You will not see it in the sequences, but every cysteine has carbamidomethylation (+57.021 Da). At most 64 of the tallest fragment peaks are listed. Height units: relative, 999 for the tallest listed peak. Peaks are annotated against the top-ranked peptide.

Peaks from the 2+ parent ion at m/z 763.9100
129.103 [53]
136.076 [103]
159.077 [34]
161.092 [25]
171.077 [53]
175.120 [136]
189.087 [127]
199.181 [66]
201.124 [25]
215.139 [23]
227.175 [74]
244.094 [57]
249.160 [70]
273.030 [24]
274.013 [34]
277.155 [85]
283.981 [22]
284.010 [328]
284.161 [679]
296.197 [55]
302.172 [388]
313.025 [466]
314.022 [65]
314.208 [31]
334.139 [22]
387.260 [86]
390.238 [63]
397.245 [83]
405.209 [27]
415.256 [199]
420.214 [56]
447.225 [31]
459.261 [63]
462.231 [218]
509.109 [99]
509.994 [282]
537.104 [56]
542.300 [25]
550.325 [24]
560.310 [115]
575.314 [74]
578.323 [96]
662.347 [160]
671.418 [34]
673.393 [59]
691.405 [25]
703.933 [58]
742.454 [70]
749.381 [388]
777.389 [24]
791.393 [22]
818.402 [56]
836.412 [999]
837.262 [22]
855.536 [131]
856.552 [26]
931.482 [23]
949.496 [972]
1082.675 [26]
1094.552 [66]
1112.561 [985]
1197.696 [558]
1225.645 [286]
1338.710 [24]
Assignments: Y immonium at 136.076; internal GT at 159.077; a2 at 161.092; b2-H2O at 171.077; y1 at 175.120; b2 at 189.087; internal LL-CO at 199.181; internal SL at 201.124; internal LL at 227.175; internal LY-CO at 249.160; internal LY at 277.155; b3-H2O at 284.161; internal SLL-H2O at 296.197; b3 at 302.172; internal SLL at 314.208; a4 at 387.260; internal LLY at 390.238; b4-H2O at 397.245; y3 at 405.209; b4 at 415.256; y4 at 462.231; a5 at 550.325; b5-H2O at 560.310; y5 at 575.314; b5 at 578.323; y6 at 662.347; b6-H2O at 673.393; b6 at 691.405; y7 at 749.381; y8-H2O at 818.402; y8 at 836.412; y9-H2O at 931.482; y9 at 949.496; y10-H2O at 1094.552; y10 at 1112.561; y11 at 1225.645
Peptide call: TSLLYLSSSLGTER, 0.99
PTMs: none | Intensity explained: 72% | Organism: Homo sapiens

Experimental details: Organism: Homo sapiens. Proteolysis: trypsin. Fragment ions were generated by HCD.